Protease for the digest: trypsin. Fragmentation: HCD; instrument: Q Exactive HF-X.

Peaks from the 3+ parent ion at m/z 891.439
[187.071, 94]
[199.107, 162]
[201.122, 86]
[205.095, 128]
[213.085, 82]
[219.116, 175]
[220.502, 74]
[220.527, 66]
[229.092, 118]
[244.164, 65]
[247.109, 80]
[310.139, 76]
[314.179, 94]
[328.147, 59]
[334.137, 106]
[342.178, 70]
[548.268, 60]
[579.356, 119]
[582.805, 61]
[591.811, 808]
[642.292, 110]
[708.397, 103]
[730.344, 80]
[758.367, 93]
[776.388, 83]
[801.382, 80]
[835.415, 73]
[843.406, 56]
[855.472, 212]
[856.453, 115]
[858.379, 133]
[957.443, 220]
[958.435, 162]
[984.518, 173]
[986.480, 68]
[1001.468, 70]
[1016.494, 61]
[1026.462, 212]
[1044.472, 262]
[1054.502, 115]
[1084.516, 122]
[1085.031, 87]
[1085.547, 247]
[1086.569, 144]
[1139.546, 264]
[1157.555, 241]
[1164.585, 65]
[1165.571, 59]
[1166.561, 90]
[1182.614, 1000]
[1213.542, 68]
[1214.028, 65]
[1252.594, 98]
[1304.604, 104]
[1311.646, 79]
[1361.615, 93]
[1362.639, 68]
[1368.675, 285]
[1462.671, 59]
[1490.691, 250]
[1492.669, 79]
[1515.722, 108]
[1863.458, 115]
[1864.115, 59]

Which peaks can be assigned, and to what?
1182.614 y9, 591.811 y9 2+, 1368.675 y11, 1139.546 b11-H2O, 1044.472 b10, 1490.691 b14, 1085.547 y8, 1157.555 b11, 957.443 b9, 855.472 y6, 1026.462 b10-H2O, 984.518 y7, 199.107 internal PT, 858.379 b8, 205.095 internal FG, 1084.516 y18 2+, 579.356 y4, 229.092 b3, 642.292 b6, 1515.722 y12, 334.137 internal FGE, 1304.604 b12, 708.397 y5, 314.179 a4, 187.071 internal GE, 758.367 y12 2+, 201.122 internal SL, 1311.646 y10, 310.139 internal EPT-H2O, 342.178 b4, 1164.585 y9-H2O, 582.805 y9-H2O 2+, 328.147 internal EPT, 1165.571 y9-NH3

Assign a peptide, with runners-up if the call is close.
GGNLYHTDVSLFGEPTEFEYLRK, 99%

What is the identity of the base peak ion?
Peak m/z 1182.614 -> y9: the last 9 residues (PTEFEYLRK), charge 1+.

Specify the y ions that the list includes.
y4, y5, y6, y7, y8, y9, y10, y11, y12 and y18.